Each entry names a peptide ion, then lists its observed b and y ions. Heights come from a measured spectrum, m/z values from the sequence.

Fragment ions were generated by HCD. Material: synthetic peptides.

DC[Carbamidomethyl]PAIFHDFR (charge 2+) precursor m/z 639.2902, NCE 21
175.119 1 y1+
276.065 28 b2+
322.187 34 y2+
373.118 2 b3+
437.214 3 y3+
444.155 12 b4+
501.761 100 y8++
557.239 10 b5+
574.273 8 y4+
581.777 38 y9++
704.307 2 b6+
721.342 22 y5+
834.426 6 y6+
841.366 2 b7+
905.463 3 y7+
956.393 14 b8+
1002.516 26 y8+

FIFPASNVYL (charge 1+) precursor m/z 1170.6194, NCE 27
261.160 18 b2+
295.165 5 y2+
394.234 2 y3+
408.228 11 b3+
505.281 7 b4+
576.318 10 b5+
595.309 3 y5+
663.350 9 b6+
763.398 100 y7+
777.393 15 b7+
876.461 46 b8+
910.467 41 y8+
1039.525 12 b9+

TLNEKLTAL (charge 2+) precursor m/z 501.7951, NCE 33
132.102 87 y1+
203.139 48 y2+
215.139 100 b2+
304.187 6 y3+
329.182 15 b3+
400.729 2 b7++
417.271 4 y4+
436.248 2 b8++
458.225 15 b4+
545.366 36 y5+
586.320 56 b5+
674.408 21 y6+
699.404 18 b6+
788.451 86 y7+
800.451 15 b7+
871.488 10 b8+
901.535 4 y8+

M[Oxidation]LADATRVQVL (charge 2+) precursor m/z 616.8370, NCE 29
132.102 7 y1+
231.170 19 y2+
261.127 74 b2+
332.164 44 b3+
359.229 3 y3+
388.192 3 b7++
437.726 5 b8++
447.191 12 b4+
458.297 1 y4+
501.755 58 b9++
518.228 4 b5+
551.290 19 b10++
614.398 7 y5+
619.276 1 b6+
715.446 19 y6+
775.377 7 b7+
786.483 28 y7+
874.445 12 b8+
901.510 66 y8+
972.547 100 y9+
1002.504 23 b9+
1085.631 10 y10+
1101.572 3 b10+

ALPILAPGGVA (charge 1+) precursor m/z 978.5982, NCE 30
185.128 2 b2+
282.181 16 b3+
303.166 2 y4+
395.265 52 b4+
400.219 100 y5+
471.256 21 y6+
508.349 20 b5+
579.386 22 b6+
584.340 2 y7+
794.477 7 y9+
889.551 1 b10+

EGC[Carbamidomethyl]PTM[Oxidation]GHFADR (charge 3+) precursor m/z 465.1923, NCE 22
175.119 1 y1+
347.102 3 b3+
351.670 2 y6++
425.187 4 y7++
475.711 8 y8++
524.237 100 y9++
604.253 4 y10++
632.763 2 y11++

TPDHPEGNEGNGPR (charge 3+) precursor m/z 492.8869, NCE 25
175.119 3 y1+
199.108 7 b2+
222.122 3 y4++
250.632 1 y5++
272.172 7 y2+
274.627 1 b5++
314.135 2 b3+
315.154 1 y6++
329.193 36 y3+
339.148 12 b6++
367.659 4 b7++
372.175 3 y7++
400.686 2 y8++
424.680 18 b8++
443.236 40 y4+
451.194 23 b4+
489.202 37 b9++
500.258 100 y5+
513.734 40 y10++
517.712 12 b10++
574.734 6 b11++
582.263 7 y11++
603.245 1 b12++
629.300 23 y6+
639.777 23 y12++
677.289 6 b6+
688.303 84 y13++
734.310 11 b7+
743.343 5 y7+
800.365 15 y8+
848.353 25 b8+
929.407 2 y9+
977.396 5 b9+
1026.460 11 y10+
1034.417 4 b10+

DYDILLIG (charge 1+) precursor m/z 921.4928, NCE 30
189.123 4 y2+
279.098 16 b2+
394.124 100 b3+
507.209 80 b4+
620.293 55 b5+
733.377 15 b6+

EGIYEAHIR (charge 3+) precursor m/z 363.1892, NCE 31
175.119 29 y1+
187.071 2 b2+
213.135 37 y3++
248.653 24 y4++
288.203 36 y2+
313.174 9 y5++
394.706 31 y6++
425.262 33 y3+
496.299 100 y4+
625.342 66 y5+
788.405 20 y6+